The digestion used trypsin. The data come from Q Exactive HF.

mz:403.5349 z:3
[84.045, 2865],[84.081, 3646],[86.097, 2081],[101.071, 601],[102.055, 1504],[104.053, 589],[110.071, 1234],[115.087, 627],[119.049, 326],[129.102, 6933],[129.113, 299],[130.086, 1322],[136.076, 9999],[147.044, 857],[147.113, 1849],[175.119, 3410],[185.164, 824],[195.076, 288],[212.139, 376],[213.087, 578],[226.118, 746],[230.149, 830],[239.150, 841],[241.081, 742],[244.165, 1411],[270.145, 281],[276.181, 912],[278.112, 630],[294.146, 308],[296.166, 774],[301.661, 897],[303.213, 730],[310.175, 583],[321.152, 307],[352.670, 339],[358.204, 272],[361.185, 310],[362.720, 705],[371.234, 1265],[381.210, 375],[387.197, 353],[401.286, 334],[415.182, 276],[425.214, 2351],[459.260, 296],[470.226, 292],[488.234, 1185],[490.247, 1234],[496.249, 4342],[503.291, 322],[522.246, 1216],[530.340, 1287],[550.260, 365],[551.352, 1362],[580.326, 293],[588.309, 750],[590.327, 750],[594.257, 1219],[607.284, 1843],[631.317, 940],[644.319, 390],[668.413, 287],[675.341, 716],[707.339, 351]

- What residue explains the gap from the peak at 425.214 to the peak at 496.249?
  Measured gap 71.035 versus residue mass 71.037: a match to alanine (A).

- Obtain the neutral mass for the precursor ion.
  Applying (m/z − 1.00728) × 3 yields 1207.583 Da.

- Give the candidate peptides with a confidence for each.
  {"TKEEPQASYR": 0.99}

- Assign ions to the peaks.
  [(84.045, "imm E-H2O"), (84.081, "imm K-NH3"), (101.071, "imm Q"), (102.055, "imm E"), (129.113, "imm R"), (136.076, "imm Y"), (175.119, "y1"), (212.139, "b2-H2O"), (230.149, "b2"), (321.152, "y2-NH3"), (352.670, "y6-NH3^2"), (361.185, "y6^2"), (425.214, "y3"), (470.226, "b4-H2O"), (488.234, "b4"), (496.249, "y4"), (607.284, "y5-NH3")]